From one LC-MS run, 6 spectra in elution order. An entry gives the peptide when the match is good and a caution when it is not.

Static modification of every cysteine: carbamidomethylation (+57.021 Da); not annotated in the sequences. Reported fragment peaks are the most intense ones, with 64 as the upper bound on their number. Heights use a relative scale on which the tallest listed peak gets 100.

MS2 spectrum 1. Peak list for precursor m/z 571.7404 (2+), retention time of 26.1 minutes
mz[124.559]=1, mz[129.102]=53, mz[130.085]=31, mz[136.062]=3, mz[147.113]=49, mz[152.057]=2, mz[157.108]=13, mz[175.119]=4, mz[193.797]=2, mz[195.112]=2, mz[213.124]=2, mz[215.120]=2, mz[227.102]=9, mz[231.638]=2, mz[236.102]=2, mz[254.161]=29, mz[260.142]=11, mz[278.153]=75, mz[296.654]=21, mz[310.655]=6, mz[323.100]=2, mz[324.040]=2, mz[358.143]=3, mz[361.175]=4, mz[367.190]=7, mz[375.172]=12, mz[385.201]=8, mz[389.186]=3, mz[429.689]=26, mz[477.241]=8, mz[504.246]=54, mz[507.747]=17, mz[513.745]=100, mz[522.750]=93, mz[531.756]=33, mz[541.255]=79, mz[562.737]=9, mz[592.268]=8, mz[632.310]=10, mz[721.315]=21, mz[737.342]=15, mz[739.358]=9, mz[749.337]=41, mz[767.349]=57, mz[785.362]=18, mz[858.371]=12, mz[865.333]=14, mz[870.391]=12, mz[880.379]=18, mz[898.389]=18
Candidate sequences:
1. RPMSS[+79.9663]PEMK (fair)
2. RPMS[+79.9663]SPEMK (speculative)
Too few site-determining ions to place the modification firmly.
From protein: Host cell factor 1 (HCFC1, P51610)
Location: 2016-2024
Organism: Homo sapiens
Peak labels (first sequence): 129.10 [y1-H2O]; 130.09 [y1-NH3]; 147.11 [y1]; 227.10 [internal PE]; 254.16 [b2]; 260.14 [y2-H2O]; 278.15 [y2]; 358.14 [internal PEM]; 367.19 [b3-H2O]; 385.20 [b3]; 389.19 [y3-H2O]; 504.25 [y4]; 522.75 [parent-H3PO4(2+)]; 541.26 [b5-H3PO4]; 562.74 [parent-H2O(2+)]; 767.35 [b7-H3PO4]; 865.33 [b7]; 898.39 [b8-H3PO4]

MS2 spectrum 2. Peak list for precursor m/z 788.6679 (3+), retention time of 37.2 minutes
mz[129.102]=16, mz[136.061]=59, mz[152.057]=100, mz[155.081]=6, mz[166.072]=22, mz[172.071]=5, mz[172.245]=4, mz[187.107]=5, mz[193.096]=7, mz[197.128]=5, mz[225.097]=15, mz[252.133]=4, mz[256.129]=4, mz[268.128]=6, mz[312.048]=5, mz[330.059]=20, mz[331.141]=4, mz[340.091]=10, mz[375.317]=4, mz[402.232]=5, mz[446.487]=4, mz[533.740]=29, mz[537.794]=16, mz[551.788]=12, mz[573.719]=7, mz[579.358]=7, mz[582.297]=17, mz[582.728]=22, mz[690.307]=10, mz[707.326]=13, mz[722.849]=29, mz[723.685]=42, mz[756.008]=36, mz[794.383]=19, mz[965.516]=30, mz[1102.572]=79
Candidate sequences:
1. GNLELRPGGAHPGTCS[+79.9663]PS[+79.9663]RPGS (speculative)
2. GNLELRPGGAHPGTCS[+79.9663]PSRPGS[+79.9663] (speculative)
Too few site-determining ions to place the modification firmly.
Peak labels (first sequence): 172.07 [b2]; 256.13 [internal PGT]; 268.13 [b3-NH3]; 551.79 [b11(2+)]; 582.30 [y6-H3PO4]; 582.73 [y11-H3PO4(2+)]; 756.01 [parent-H3PO4(3+)]; 965.52 [b10]; 1102.57 [b11]

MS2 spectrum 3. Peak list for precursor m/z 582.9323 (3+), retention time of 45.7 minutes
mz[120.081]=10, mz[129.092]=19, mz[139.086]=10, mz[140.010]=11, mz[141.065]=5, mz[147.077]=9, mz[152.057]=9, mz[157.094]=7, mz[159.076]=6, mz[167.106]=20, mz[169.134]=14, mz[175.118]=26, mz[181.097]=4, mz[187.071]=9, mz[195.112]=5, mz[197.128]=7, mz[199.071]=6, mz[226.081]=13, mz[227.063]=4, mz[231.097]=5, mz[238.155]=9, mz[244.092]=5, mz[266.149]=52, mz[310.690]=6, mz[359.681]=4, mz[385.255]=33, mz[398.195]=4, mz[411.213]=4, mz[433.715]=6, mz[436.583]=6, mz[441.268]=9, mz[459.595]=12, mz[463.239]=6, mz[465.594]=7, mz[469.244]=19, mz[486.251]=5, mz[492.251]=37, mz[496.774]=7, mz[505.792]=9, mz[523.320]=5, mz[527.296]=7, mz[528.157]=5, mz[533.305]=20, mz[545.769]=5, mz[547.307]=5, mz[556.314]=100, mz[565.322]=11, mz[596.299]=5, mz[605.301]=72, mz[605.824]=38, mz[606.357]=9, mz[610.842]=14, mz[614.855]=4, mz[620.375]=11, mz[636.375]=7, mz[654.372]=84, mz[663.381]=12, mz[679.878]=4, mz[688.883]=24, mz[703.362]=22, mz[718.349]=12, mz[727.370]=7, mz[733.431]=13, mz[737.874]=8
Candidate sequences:
1. SSS[+79.9663]PVTELASRS[+79.9663]PIR (fair)
2. SSS[+79.9663]PVTELAS[+79.9663]RSPIR (speculative)
Too few site-determining ions to place the modification firmly.
From protein: Serine/arginine repetitive matrix protein 2 (SRRM2, Q9UQ35)
Location: 1101-1115
Organism: Homo sapiens
Peak labels (first sequence): 141.07 [internal AS-H2O]; 147.08 [a2]; 159.08 [internal AS]; 169.13 [internal PV-CO]; 175.12 [y1]; 197.13 [internal PV]; 231.10 [internal TE]; 244.09 [b3-H3PO4]; 385.26 [y3]; 398.20 [y6(2+)]; 433.72 [y7(2+)]; 441.27 [y8-H3PO4(2+)]; 469.24 [y12(3+)]; 505.79 [y9-H3PO4(2+)]; 545.77 [y9-H2O(2+)]; 556.31 [y10-H3PO4(2+)]; 596.30 [y10-H2O(2+)]; 605.30 [y10(2+)]; 654.37 [y12-H3PO4(2+)]; 703.36 [y12(2+)]; 737.87 [y13-H3PO4(2+)]

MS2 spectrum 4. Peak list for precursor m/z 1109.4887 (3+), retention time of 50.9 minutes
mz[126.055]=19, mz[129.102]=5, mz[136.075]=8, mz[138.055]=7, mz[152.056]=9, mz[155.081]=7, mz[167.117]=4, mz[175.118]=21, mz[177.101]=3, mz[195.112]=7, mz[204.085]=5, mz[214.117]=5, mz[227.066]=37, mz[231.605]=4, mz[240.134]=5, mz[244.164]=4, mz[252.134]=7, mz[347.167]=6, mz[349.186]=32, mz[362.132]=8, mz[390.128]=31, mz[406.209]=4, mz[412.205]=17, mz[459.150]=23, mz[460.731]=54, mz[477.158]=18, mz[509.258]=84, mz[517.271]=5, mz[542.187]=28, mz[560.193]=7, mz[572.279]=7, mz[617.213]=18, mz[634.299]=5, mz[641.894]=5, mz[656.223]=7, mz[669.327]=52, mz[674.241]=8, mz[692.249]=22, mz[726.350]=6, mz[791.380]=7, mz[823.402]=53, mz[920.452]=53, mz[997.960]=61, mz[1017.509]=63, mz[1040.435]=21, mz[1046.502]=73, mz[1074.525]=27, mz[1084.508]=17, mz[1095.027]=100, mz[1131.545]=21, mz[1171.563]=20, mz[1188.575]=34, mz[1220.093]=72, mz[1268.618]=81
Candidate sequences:
1. [+42.0106]-S[+79.9663]DYSTGGPPPGPPPPAGGGGGAGGAGGGPPPGPPGAGDR (good)
2. [+42.0106]-SDYS[+79.9663]TGGPPPGPPPPAGGGGGAGGAGGGPPPGPPGAGDR (speculative)
Too few site-determining ions to place the modification firmly.
Precursor error: +0.5 ppm
From protein: Far upstream element-binding protein 2 (KHSRP, Q92945)
Location: 2-40
Organism: Homo sapiens
Peak labels (first sequence): 136.08 [imm. Y]; 155.08 [internal GP]; 167.12 [internal PP-CO]; 175.12 [y1]; 195.11 [internal PP]; 227.07 [b2-H3PO4]; 252.13 [internal GPP]; 347.17 [y3]; 349.19 [internal GPPP]; 390.13 [b3-H3PO4]; 406.21 [internal PGPPG]; 412.21 [y9(2+)]; 460.73 [y10(2+)]; 477.16 [b4-H3PO4]; 509.26 [y11(2+)]; 572.28 [y6]; 669.33 [y7]; 692.25 [b7-H3PO4]; 726.35 [y8]; 823.40 [y9]; 920.45 [y10]; 997.96 [y26(2+)]; 1017.51 [y11]; 1040.44 [b11-H3PO4]; 1046.50 [y27(2+)]; 1074.53 [y12]; 1095.03 [y28(2+)]; 1131.55 [y13]; 1171.56 [y14-NH3]; 1188.58 [y14]

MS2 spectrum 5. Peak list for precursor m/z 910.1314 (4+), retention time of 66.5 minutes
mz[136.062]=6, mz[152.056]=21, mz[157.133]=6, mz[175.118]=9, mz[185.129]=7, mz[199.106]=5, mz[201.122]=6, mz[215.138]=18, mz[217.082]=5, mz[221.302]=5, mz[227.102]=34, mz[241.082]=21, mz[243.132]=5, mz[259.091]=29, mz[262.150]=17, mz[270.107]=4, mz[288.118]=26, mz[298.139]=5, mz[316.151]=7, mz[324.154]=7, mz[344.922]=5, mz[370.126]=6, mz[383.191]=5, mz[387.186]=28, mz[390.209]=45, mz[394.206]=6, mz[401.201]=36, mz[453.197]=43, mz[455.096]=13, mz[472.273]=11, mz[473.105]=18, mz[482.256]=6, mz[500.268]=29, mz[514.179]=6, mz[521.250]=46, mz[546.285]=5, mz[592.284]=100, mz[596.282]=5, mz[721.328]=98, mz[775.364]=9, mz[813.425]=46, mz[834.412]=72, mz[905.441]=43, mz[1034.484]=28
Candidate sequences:
1. VTDALPEPEPPGAMAAS[+79.9663]EDEEEEEEALEAMQSR (good)
Precursor error: -1.2 ppm
From protein: Charged multivesicular body protein 3 (CHMP3, Q9Y3E7)
Location: 184-216
Organism: Homo sapiens
Peak labels: 157.13 [internal AL-CO]; 175.12 [y1]; 185.13 [internal AL]; 199.11 [internal PE-CO]; 201.12 [b2]; 215.14 [internal LE-CO]; 217.08 [internal TD]; 227.10 [internal PE]; 241.08 [internal EE-H2O]; 243.13 [internal LE]; 259.09 [internal EE]; 262.15 [y2]; 270.11 [internal TDA-H2O]; 288.12 [internal TDA]; 298.14 [b3-H2O]; 316.15 [b3]; 324.15 [internal PEP]; 387.19 [b4]; 390.21 [y3]; 401.20 [internal TDAL]; 453.20 [internal PEPE]; 472.27 [a5]; 482.26 [b5-H2O]; 500.27 [b5]; 521.25 [y4]; 592.28 [y5]; 721.33 [y6]; 834.41 [y7]; 905.44 [y8]; 1034.48 [y9]

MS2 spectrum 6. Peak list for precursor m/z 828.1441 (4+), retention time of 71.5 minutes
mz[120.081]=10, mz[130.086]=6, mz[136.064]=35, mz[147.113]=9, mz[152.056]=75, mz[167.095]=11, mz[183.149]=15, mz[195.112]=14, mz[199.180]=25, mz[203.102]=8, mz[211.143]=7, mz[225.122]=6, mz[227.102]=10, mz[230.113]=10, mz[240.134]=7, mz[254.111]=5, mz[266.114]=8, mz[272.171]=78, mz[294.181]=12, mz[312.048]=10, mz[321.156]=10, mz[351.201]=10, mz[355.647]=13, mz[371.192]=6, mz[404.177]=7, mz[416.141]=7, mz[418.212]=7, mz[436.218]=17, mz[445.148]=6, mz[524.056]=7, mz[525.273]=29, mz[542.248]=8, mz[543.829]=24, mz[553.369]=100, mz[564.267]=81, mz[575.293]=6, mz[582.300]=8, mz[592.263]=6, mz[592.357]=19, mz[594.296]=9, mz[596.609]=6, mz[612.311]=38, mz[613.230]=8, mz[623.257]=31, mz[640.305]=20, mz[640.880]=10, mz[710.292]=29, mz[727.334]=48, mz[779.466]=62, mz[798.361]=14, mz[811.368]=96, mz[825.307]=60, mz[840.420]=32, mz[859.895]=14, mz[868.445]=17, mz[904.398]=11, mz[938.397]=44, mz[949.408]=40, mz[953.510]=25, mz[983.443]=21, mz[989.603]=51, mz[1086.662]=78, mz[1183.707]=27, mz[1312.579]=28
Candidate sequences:
1. YPLCSADAAVSTT[+79.9663]PPGS[+79.9663]PPPPPPLPEPPVLK (tentative)
2. YPLCSADAAVS[+79.9663]TTPPGS[+79.9663]PPPPPPLPEPPVLK (speculative)
3. YPLCSADAAVST[+79.9663]TPPGS[+79.9663]PPPPPPLPEPPVLK (speculative)
4. YPLCSADAAVS[+79.9663]TT[+79.9663]PPGSPPPPPPLPEPPVLK (speculative)
Too few site-determining ions to place the modification firmly.
Peak labels (first sequence): 130.09 [y1-NH3]; 147.11 [y1]; 294.18 [internal PPV]; 543.83 [y10(2+)]; 553.37 [y5]; 592.36 [y11(2+)]; 640.88 [y12(2+)]; 779.47 [y7]; 949.41 [b9]; 989.60 [y9]; 1086.66 [y10]; 1183.71 [y11]

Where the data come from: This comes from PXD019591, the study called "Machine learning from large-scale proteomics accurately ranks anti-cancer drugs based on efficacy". Species of origin: Homo sapiens. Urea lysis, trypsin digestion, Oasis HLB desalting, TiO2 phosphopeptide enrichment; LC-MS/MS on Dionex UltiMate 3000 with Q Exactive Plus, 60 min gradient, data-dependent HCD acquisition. The sample: material: cancer cell line. Digestion was done with trypsin. The instrument in this experiment was Q Exactive Plus.